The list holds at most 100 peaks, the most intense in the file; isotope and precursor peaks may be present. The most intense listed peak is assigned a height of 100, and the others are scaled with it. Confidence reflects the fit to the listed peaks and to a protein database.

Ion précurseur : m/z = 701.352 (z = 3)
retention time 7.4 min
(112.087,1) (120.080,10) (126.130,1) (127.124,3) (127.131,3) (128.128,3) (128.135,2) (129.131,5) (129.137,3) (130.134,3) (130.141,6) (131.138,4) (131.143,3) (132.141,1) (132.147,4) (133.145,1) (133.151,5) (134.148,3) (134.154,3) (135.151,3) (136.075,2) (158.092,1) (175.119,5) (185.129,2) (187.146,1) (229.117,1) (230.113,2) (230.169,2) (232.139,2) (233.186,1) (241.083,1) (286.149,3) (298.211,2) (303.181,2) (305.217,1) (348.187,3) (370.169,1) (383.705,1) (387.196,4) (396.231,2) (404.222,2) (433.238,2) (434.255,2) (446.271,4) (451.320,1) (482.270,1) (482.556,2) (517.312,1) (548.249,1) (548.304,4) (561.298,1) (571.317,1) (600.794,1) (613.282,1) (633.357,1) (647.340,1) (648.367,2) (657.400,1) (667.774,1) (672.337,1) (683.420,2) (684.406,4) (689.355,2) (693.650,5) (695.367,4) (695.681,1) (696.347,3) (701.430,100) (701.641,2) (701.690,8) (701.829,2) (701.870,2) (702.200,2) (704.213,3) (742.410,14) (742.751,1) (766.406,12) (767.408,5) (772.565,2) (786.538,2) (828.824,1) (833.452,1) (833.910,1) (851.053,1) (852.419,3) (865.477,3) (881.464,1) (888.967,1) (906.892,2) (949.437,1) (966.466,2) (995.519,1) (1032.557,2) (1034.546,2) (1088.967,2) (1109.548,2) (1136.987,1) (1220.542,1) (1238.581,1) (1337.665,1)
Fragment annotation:
mz,ion
175.119,y1
232.139,y2
446.271,y4
561.298,y5
689.355,y6
852.419,y7
966.466,y8
434.255,b1
548.304,b2
695.367,b3
766.406,b4
865.477,b5
158.092,y1-NH3
672.337,y6-NH3
949.437,y8-NH3
1220.542,y11-NH3
695.681,precursor-NH3+++
112.087,immonium R-NH3
120.080,immonium F
136.075,immonium Y
126.130,tag reporter
127.124,tag reporter
127.131,tag reporter
128.128,tag reporter
128.135,tag reporter
129.131,tag reporter
129.137,tag reporter
130.134,tag reporter
130.141,tag reporter
131.138,tag reporter
131.143,tag reporter
132.141,tag reporter
132.147,tag reporter
133.145,tag reporter
133.151,tag reporter
134.148,tag reporter
134.154,tag reporter
135.151,tag reporter
767.408,b4 iso1
Peptide call: (tmtpro)-ENFAVEAANYQDTIGR
Posterior probability: 99%
Mods: a TMTpro tag on the N-terminus; Matched intensity: 36%; Backbone bonds with an ion: 12 of 15; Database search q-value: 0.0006; Taxon: Homo sapiens; Peptide ends: one end was not made by the enzyme; Order not shown by the fragments: E6-A8, T13-I14

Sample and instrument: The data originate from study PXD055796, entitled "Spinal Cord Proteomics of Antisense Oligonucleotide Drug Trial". The biological material was derived from Homo sapiens. Recorded for this sample: run type: fraction series; material: spinal cord tissue; extract: high-pH reversed-phase peptide fraction; fraction: 54. The sample was digested using trypsin. How were the spectra acquired? On Orbitrap Astral, using HCD.